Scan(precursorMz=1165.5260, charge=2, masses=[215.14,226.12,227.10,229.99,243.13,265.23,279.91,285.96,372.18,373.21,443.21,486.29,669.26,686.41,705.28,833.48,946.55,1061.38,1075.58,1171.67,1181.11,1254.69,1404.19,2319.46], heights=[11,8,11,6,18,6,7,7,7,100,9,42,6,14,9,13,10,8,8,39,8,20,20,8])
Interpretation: IEEAM[Oxidation]DGSET[Phospho]PQLFTVLPEK
Estimated confidence: fairly confident
Other possibilities: IEEAM[Oxidation]DGS[Phospho]ETPQLFTVLPEK (doubtful)
The doubt is over which residue is modified.
Monoisotopic mass: 2329.0437 Da; Error: -2.7 ppm; Backbone bonds with an ion: 10 of 19; From protein: Splicing factor 3B subunit 2 (SF3B2, Q13435); Taxon: Homo sapiens; Precursor neutral mass: 2329.037 Da
Ions assigned (top candidate):
- 215.14: a2
- 226.12: int. PQ
- 227.10: int. PE
- 243.13: b2
- 372.18: b3
- 373.21: y3
- 443.21: b4
- 486.29: y4
- 686.41: y6
- 705.28: b6
- 833.48: y7
- 946.55: y8
- 1171.67: y10
- 1254.69: y11-H3PO4

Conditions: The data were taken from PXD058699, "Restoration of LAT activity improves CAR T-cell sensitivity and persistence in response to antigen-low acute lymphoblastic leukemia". Taxon: Homo sapiens. Digestion enzyme: trypsin. Acquisition was done on Q Exactive HF-X. Fragments with a clear isotope pattern were recalculated as singly charged ions.